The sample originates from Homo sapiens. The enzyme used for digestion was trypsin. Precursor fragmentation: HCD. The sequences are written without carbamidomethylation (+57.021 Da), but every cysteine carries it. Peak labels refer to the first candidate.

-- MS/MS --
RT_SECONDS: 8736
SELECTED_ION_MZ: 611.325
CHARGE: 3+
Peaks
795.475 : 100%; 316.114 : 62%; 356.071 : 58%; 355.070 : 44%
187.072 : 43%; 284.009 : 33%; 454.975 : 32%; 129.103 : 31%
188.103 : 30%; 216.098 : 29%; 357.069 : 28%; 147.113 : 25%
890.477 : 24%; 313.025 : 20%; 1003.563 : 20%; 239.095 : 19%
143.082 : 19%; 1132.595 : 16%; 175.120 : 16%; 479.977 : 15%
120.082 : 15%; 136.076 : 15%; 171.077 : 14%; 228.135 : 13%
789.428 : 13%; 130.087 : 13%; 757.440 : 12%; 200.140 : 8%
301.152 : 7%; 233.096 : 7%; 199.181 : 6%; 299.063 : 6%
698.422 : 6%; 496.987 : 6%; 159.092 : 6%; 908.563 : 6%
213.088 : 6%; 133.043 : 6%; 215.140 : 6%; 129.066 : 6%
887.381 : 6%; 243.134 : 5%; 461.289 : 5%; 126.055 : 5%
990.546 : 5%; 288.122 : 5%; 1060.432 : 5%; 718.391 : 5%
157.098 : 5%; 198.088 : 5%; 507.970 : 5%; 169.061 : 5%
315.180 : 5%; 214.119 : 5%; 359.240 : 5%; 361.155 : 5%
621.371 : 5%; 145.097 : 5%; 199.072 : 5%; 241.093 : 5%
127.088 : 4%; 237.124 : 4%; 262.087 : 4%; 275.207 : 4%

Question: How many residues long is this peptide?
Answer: Its length is 16 residues.

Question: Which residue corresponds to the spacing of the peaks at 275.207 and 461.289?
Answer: They sit 186.082 apart, and that matches tryptophan (W) (residue mass 186.079).

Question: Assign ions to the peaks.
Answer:
y(1)-H2O 129.103
a(2) 188.103
b(2) 216.098
y(1) 147.113
y(7) 890.477
y(8) 1003.563
y(9) 1132.595
y(6) 789.428
y(1)-NH3 130.087
internal-SVN 301.152
imm. W 159.092
y(3) 461.289
y(5) 718.391
b(2)-H2O 198.088
b(2)-NH3 199.072
y(2) 275.207

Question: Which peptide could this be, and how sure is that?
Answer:
  NTASVNLELTAEQWKK (confidence 99%)

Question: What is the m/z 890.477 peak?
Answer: Peak m/z 890.477 -> y(7): the last 7 residues (TAEQWKK), charge 1+.

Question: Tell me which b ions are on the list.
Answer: b2.

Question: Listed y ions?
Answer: y1, y2, y3, y5, y6, y7, y8 and y9.

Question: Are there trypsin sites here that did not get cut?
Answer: Cleavage was missed after K15, for a total of 1.